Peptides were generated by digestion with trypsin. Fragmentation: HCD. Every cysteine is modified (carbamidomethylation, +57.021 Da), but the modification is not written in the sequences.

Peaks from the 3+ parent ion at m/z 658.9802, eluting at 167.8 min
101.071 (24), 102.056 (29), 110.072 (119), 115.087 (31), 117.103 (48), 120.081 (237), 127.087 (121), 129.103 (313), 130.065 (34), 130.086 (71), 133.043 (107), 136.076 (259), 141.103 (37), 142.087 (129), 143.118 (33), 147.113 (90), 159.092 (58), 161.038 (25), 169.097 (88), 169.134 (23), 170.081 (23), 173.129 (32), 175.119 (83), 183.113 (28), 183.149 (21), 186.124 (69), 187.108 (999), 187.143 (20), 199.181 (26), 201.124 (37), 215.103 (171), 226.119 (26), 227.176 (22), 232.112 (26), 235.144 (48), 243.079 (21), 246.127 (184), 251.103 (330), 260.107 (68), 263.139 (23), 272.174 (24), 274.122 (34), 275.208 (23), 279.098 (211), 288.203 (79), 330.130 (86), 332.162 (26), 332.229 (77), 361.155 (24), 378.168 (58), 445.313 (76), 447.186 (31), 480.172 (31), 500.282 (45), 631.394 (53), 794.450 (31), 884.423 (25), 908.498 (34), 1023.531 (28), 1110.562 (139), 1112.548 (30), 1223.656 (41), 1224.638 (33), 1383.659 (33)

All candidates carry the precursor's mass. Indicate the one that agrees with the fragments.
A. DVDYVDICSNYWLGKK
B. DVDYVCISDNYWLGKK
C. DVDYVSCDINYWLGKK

It's B: DVDYVCISDNYWLGKK. b and y ions matched in the spectrum: 10 for A, 13 for B and 10 for C.

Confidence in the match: almost certain, 99%
Fragment assignments: 187.108 a2, 251.103 int(DY-CO), 129.103 y1-H2O, 136.076 imm Y, 279.098 int(DY), 246.127 int(CI-CO), 215.103 b2, 1110.562 y9, 133.043 imm C(cam), 147.113 y1, 330.130 b3, 332.229 y3, 445.313 y4, 130.086 y1-NH3, 186.124 int(GK), 260.107 int(VC), 159.092 imm W, 378.168 int(VDY), 631.394 y5, 235.144 int(YV-CO), 1223.656 y10, 201.124 int(IS), 908.498 y7, 274.122 int(CI), 1383.659 y11, 173.129 int(IS-CO), 794.450 y6, 480.172 int(SDNY), 1023.531 y8, 183.113 int(IS-H2O), 232.112 int(VC-CO), 361.155 int(CIS), 275.208 y2, 263.139 int(YV)